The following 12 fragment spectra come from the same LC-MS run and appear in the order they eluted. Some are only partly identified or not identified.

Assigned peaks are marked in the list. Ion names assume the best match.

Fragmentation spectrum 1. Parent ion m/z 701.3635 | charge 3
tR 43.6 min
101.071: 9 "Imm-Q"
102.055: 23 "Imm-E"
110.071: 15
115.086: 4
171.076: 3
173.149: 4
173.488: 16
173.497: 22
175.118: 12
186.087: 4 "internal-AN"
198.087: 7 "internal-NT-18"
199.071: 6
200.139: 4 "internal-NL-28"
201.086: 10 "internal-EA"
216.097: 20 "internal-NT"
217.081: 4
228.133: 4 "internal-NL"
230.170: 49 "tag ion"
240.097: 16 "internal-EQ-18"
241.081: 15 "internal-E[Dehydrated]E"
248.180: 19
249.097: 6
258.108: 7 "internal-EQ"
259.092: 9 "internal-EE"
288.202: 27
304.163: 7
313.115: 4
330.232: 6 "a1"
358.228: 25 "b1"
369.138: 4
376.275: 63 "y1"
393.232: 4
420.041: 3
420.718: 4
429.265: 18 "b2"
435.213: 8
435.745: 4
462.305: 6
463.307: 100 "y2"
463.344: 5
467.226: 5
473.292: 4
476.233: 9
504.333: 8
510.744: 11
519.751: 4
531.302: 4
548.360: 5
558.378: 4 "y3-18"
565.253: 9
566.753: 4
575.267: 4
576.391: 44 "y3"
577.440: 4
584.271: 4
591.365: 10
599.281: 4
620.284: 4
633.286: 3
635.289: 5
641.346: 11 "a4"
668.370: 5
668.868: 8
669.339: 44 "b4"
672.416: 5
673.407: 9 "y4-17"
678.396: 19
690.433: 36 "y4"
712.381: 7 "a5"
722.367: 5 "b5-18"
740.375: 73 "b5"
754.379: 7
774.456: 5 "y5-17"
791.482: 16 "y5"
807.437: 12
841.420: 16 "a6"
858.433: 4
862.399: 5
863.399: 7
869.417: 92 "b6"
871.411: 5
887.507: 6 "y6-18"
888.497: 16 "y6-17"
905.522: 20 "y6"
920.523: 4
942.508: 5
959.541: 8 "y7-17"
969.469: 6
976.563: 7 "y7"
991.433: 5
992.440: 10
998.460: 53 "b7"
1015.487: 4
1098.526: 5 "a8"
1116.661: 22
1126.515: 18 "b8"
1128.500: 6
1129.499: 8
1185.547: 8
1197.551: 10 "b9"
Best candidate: [TMT6plex]-QAE[Dehydrated]EAEEQANTNLSK[TMT6plex]
Reliability: tentative, 45%
Other contenders: [TMT6plex]-QAEE[Dehydrated]AEEQANTNLSK[TMT6plex] (tentative, 45%)
Observed mass: 2101.069 Da

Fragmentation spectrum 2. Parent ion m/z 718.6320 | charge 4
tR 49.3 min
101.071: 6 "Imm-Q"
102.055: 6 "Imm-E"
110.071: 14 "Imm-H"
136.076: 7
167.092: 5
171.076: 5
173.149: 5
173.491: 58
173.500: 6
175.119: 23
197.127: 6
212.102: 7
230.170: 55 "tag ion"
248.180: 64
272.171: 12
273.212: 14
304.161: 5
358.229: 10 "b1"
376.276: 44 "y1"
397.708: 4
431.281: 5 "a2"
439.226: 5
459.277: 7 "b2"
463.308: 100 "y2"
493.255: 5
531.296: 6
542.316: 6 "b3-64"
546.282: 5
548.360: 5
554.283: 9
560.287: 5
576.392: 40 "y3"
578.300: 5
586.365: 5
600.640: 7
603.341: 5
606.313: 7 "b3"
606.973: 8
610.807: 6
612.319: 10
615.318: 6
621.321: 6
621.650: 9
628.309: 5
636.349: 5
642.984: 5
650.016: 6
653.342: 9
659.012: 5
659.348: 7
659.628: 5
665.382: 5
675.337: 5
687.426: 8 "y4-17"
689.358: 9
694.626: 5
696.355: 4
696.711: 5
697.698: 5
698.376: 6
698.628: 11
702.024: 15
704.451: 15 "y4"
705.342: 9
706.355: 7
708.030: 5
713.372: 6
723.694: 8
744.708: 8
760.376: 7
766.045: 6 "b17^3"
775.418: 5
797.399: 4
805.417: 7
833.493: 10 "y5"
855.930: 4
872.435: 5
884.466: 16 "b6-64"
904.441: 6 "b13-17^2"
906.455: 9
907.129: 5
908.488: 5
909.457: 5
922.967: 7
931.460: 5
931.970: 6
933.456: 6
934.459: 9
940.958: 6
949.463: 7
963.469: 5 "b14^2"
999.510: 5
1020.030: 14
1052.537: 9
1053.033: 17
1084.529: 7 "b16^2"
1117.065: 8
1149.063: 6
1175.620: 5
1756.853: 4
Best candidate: [TMT6plex]-QTM[Oxidation]QVDEH[Carbamidomethyl]ARPQTTLEQLSK[TMT6plex]
Reliability: fair, 70%
Other contenders: anything else (speculative, 30%)
Observed mass: 2870.499 Da

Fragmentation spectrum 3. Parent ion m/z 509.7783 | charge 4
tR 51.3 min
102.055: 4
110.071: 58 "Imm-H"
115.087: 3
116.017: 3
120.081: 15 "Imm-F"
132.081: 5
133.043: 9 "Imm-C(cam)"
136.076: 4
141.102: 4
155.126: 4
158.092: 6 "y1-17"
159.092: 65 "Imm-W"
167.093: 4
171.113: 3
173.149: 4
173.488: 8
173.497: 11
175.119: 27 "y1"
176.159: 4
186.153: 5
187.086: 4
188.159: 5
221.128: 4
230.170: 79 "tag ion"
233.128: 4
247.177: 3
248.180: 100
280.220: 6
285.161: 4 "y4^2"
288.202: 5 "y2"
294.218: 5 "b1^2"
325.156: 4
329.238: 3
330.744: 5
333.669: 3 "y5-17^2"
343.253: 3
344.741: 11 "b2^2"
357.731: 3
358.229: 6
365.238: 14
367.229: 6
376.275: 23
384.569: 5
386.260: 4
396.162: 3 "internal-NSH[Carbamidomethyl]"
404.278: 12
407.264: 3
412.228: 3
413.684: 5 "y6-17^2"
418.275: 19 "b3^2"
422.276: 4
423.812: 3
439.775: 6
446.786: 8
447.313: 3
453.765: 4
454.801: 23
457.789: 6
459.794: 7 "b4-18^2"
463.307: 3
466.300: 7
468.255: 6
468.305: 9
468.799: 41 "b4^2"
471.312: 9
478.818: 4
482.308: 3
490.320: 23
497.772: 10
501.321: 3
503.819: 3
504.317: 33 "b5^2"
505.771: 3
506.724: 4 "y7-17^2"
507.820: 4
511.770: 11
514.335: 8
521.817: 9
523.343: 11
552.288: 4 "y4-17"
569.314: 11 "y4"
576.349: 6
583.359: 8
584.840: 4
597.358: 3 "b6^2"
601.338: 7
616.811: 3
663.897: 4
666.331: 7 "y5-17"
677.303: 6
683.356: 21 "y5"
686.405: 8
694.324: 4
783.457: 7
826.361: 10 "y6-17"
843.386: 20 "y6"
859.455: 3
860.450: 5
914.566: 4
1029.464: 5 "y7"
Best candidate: [TMT6plex]-K[TMT6plex]TFTAWC[Carbamidomethyl]NSH[Carbamidomethyl]LR
Reliability: fair, 75%
Other contenders: anything else (speculative, 25%)
Observed mass: 2035.084 Da

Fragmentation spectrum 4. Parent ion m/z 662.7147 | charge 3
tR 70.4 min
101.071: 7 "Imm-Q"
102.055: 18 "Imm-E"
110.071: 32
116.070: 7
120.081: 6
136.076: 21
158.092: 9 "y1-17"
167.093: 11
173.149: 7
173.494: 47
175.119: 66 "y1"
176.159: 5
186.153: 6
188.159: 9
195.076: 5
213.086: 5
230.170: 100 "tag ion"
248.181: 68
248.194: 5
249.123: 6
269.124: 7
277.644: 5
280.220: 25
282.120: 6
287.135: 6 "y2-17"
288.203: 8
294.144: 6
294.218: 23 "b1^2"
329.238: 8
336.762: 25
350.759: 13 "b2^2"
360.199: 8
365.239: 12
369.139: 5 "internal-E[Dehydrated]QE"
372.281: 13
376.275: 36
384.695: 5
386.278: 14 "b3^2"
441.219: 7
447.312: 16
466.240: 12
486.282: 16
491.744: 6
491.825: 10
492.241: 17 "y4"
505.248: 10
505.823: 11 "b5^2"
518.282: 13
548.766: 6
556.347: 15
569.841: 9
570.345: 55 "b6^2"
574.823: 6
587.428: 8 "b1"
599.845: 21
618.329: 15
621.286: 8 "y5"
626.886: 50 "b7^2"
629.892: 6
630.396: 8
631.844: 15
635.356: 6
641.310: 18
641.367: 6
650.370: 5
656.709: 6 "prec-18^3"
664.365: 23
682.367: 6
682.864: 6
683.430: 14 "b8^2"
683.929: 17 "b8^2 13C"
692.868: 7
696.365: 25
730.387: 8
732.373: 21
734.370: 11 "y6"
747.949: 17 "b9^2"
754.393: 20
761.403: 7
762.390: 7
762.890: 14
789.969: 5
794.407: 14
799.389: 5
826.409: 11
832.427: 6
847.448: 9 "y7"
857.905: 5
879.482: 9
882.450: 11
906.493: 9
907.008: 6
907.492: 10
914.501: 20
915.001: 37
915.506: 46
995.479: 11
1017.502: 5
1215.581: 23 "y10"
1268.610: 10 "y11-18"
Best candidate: [TMT6plex]-K[TMT6plex]LAE[Dehydrated]QELIETSER
Reliability: fair, 80%
Other contenders: [TMT6plex]-K[TMT6plex]LAEQE[Dehydrated]LIETSER (speculative, 5%)
Observed mass: 1985.122 Da

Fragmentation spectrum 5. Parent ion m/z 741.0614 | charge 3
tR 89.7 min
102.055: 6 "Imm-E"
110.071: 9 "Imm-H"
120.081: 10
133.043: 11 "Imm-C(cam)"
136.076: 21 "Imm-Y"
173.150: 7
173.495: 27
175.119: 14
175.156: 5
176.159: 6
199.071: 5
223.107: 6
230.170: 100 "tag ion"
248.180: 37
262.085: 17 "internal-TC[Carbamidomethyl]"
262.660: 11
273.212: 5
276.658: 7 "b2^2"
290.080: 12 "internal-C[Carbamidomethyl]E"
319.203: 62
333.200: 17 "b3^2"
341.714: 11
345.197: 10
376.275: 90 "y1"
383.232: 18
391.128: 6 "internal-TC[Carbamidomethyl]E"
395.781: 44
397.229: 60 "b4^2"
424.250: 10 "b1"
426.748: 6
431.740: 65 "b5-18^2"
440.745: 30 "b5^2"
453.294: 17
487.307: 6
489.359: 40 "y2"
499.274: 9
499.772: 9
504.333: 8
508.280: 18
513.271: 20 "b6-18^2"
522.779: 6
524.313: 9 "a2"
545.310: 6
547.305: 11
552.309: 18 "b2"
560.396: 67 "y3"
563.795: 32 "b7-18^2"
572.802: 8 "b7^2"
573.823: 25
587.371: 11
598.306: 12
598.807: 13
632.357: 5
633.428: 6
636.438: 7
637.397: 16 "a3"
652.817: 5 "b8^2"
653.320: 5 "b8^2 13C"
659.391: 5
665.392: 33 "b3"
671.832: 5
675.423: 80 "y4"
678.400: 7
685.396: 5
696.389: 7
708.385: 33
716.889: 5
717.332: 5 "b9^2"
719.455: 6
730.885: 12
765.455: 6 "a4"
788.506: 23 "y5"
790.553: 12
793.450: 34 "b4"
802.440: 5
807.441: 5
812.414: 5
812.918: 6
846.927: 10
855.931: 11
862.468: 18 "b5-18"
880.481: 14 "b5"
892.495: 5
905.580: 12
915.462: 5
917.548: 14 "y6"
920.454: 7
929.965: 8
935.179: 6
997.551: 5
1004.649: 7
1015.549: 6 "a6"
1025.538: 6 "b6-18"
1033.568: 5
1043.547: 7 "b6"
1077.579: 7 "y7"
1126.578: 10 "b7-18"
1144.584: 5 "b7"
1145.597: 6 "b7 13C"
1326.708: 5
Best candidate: [TMT6plex]-H[Carbamidomethyl]QIQSYTC[Carbamidomethyl]EIDALK[TMT6plex]
Reliability: good, 90%
Modified residues: a TMT 6/10/11-plex tag on the N-terminus, carbamidomethylation on H1, carbamidomethylation on C8 and a TMT 6/10/11-plex tag on K14
Observed mass: 2220.162 Da
Order not shown by the fragments: none

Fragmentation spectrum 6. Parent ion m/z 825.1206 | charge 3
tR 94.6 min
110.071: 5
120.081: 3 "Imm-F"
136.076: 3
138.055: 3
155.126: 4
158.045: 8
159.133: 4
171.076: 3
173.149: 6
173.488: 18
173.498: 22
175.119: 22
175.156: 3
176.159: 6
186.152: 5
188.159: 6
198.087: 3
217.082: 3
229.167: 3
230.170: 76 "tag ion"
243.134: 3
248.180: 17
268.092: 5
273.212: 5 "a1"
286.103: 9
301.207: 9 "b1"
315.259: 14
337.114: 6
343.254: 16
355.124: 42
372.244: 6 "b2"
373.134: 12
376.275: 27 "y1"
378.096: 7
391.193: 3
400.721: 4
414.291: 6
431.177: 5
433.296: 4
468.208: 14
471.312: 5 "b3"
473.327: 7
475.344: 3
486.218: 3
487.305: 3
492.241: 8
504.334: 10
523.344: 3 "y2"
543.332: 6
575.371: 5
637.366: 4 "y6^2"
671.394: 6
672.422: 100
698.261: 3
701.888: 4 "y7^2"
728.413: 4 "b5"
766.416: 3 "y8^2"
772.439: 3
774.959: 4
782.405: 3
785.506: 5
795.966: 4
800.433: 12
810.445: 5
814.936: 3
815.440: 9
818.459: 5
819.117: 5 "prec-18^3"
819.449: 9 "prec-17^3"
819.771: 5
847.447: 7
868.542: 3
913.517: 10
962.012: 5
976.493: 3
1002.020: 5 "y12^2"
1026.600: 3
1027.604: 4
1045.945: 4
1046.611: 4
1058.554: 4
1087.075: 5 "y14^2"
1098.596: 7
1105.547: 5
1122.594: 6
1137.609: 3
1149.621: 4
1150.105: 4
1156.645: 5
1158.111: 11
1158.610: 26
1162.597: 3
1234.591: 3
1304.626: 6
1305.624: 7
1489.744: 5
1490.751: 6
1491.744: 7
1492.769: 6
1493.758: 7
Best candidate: [TMT6plex]-AAVEQLTEEQK[TMT6plex]NEFK[TMT6plex] and a sodium ion in place of a proton (+21.982 Da), position not fixed by the fragments
Reliability: tentative, 40%
Other contenders: anything else (tentative, 60%)
Observed mass: 2472.340 Da

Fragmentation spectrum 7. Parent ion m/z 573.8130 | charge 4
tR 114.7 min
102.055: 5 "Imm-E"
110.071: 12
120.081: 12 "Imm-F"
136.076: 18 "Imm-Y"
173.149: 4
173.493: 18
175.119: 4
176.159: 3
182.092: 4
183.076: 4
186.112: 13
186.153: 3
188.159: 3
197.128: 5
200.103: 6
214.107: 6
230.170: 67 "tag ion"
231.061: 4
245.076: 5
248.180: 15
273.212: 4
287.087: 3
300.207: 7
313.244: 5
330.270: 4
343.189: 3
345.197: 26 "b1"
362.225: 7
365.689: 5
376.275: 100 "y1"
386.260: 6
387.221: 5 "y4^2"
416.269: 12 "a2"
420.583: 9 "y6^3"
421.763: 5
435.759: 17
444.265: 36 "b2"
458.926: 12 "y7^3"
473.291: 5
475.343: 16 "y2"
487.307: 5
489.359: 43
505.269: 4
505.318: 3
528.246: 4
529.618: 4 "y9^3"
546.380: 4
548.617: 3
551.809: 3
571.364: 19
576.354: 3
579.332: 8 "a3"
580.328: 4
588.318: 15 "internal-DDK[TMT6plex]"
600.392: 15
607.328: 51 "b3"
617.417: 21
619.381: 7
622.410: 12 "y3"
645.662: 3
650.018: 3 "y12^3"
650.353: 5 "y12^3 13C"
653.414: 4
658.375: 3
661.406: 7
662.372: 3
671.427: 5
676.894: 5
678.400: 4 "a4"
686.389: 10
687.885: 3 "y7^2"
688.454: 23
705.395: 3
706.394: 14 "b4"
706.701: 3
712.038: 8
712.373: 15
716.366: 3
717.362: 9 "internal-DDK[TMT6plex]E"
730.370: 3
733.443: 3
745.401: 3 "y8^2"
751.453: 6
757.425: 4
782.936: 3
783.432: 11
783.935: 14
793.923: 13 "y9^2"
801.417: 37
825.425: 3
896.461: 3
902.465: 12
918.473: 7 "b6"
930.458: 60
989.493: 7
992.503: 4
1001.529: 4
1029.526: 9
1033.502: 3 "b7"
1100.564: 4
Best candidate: [TMT6plex]-DVYVPDDK[TMT6plex]EEFVK[TMT6plex] + a sodium ion in place of a proton (+21.982 Da) (site open)
Reliability: good, 90%
Observed mass: 2291.223 Da

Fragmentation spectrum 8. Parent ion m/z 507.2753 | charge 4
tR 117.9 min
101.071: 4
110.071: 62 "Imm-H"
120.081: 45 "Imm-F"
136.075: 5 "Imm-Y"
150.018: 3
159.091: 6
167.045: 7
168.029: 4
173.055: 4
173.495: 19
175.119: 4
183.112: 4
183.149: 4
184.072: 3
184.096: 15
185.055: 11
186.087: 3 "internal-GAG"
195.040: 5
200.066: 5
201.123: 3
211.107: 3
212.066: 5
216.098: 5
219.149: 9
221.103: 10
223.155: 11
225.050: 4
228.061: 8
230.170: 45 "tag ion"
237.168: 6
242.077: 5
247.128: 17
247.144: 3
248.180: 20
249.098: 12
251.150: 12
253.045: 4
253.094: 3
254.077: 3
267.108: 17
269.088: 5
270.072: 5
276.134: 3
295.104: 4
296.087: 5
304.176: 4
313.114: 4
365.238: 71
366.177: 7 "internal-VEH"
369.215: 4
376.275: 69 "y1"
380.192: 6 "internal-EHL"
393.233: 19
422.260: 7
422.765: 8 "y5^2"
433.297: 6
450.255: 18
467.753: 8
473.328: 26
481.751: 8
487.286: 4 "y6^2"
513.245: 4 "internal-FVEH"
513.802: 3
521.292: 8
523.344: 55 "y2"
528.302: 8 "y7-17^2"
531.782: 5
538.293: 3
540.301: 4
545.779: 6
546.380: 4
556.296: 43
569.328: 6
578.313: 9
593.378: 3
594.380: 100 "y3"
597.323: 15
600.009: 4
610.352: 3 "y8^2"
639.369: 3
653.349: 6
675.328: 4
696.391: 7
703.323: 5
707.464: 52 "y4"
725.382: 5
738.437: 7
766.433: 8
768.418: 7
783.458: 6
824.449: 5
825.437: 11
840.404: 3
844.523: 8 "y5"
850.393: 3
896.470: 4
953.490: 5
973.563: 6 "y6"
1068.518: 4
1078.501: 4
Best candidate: [TMT6plex]-NN[Deamidated]GAGYFVEHLAFK[TMT6plex]
Reliability: fair, 80%
Other contenders: [TMT6plex]-N[Deamidated]NGAGYFVEHLAFK[TMT6plex] (speculative, 10%)
Observed mass: 2025.072 Da

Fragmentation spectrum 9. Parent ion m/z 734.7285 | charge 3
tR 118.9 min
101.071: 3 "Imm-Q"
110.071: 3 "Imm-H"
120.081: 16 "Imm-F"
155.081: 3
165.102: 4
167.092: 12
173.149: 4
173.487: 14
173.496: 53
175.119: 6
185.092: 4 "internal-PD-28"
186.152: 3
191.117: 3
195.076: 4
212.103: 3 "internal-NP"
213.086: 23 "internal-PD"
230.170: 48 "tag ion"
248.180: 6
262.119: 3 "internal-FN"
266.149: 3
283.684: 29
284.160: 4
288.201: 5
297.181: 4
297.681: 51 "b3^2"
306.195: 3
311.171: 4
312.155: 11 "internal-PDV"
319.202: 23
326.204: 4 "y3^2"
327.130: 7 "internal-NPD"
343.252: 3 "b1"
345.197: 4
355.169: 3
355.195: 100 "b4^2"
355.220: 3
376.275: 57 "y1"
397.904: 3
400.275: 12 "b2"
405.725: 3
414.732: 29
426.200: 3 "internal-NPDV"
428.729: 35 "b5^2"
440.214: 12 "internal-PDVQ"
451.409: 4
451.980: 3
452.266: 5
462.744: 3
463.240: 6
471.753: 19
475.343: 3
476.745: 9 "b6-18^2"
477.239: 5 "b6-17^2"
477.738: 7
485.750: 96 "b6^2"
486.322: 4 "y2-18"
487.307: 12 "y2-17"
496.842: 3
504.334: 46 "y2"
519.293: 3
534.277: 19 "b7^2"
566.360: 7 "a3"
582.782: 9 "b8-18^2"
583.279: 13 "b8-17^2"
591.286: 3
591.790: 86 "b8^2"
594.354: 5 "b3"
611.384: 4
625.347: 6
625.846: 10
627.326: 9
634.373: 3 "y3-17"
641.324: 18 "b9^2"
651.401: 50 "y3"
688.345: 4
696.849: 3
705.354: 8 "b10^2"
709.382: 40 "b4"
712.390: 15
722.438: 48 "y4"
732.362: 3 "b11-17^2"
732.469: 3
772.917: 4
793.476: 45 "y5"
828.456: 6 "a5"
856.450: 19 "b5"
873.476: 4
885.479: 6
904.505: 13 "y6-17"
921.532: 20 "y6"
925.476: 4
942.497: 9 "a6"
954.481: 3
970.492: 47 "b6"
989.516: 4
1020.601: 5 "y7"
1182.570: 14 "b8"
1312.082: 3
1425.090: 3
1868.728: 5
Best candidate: [TMT6plex]-LGH[Carbamidomethyl]DFNPDVQAAFQK[TMT6plex]
Reliability: good, 90%
Modified residues: a TMT 6/10/11-plex tag on the N-terminus, carbamidomethylation on H3 and a TMT 6/10/11-plex tag on K15
Observed mass: 2201.164 Da
Order not shown by the fragments: none

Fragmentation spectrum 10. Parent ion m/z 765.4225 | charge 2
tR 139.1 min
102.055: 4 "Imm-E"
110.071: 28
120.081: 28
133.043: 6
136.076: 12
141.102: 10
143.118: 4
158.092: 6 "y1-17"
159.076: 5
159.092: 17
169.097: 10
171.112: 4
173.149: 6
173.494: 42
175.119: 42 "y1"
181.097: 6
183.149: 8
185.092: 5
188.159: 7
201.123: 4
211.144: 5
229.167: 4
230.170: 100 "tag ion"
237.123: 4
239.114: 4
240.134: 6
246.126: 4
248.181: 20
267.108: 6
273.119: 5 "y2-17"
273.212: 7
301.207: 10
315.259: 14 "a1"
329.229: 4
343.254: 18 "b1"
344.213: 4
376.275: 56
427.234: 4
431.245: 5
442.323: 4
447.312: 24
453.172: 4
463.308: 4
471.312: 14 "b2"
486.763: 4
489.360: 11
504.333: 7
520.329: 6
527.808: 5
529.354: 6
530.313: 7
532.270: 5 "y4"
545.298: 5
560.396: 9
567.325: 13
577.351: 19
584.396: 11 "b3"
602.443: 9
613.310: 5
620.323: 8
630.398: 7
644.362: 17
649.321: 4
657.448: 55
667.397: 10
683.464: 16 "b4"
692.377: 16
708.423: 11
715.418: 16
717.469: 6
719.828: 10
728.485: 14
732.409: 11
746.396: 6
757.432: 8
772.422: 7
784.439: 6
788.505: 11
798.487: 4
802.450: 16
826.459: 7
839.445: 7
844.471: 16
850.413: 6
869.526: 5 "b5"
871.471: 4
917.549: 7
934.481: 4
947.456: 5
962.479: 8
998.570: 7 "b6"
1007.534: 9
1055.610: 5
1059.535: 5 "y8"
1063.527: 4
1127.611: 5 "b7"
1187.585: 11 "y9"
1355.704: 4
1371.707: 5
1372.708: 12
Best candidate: [TMT6plex]-IQLVE[Carbamidomethyl]EELDR
Reliability: fair, 70%
Other contenders: anything else (speculative, 30%)
Observed mass: 1528.830 Da

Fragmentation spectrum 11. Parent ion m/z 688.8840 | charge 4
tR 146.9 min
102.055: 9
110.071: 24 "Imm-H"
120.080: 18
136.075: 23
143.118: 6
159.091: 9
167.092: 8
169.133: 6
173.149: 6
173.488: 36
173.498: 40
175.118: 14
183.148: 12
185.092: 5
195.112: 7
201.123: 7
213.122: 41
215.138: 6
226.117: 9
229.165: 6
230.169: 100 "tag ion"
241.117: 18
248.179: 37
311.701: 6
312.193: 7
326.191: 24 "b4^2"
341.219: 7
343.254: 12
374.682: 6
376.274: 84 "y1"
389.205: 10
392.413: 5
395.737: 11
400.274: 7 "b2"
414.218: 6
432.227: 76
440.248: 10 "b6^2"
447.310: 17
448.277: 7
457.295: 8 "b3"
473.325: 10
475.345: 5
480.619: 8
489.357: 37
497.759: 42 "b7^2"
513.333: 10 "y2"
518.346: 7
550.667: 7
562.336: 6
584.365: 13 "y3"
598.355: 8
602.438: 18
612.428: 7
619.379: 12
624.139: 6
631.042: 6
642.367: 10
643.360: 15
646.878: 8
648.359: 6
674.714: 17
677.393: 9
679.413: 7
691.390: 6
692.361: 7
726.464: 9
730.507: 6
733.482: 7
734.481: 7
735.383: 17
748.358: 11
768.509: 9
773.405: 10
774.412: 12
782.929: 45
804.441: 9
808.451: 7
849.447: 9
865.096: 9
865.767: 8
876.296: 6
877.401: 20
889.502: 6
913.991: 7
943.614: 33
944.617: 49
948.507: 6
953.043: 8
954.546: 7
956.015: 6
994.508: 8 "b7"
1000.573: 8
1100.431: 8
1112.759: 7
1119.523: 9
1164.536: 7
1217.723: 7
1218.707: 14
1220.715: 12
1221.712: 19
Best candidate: [TMT6plex]-AVGH[Carbamidomethyl]LDDLPGALSALSDLHAHK[TMT6plex]
Reliability: tentative, 40%
Other contenders: anything else (tentative, 60%)
Observed mass: 2751.507 Da

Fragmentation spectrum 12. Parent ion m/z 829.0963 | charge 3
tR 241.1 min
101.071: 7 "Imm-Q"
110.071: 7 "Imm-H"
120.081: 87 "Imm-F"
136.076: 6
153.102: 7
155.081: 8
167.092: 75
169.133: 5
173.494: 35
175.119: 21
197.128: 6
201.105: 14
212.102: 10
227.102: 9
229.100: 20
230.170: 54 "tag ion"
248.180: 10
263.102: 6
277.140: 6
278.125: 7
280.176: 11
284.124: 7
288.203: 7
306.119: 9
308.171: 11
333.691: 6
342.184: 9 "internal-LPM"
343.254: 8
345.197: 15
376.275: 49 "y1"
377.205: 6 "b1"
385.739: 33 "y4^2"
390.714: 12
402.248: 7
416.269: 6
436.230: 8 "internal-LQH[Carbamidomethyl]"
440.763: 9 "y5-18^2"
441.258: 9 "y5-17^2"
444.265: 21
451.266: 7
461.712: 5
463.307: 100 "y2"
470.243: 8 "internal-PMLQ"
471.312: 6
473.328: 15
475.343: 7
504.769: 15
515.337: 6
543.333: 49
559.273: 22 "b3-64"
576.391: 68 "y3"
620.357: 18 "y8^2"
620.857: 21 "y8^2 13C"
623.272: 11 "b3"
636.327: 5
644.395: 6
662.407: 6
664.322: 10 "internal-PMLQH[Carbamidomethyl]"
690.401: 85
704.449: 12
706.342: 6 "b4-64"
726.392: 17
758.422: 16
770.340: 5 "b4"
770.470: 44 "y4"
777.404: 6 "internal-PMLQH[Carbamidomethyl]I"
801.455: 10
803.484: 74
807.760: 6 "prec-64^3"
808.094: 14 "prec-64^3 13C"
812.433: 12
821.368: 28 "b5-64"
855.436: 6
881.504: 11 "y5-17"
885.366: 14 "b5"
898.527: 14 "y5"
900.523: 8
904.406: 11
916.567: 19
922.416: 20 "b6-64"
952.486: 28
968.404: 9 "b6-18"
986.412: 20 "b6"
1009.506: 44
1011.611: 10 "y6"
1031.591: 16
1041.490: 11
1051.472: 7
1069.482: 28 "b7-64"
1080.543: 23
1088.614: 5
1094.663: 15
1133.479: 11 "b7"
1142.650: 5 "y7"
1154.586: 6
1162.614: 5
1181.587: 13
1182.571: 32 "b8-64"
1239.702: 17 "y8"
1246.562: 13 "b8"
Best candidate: [TMT6plex]-M[Oxidation]MDFDTFLPMLQH[Carbamidomethyl]ISK[TMT6plex]
Reliability: fair, 70%
Other contenders: [TMT6plex]-MM[Oxidation]DFDTFLPMLQH[Carbamidomethyl]ISK[TMT6plex] (speculative, 5%); anything else (speculative, 25%)
Observed mass: 2484.267 Da

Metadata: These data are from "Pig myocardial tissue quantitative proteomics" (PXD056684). Derived from Sus scrofa domesticus. Myocardial proteins were digested with trypsin on 30K filters and labelled with TMT10plex. Peptides were separated on a 50 cm C18 nano-column with a 300 min gradient and analysed on an Orbitrap Fusion by DDA with HCD fragmentation. Sample conditions: strain: Large White; material: myocardial tissue. Proteins were digested with trypsin. Instrument = Orbitrap Fusion; fragmentation = HCD.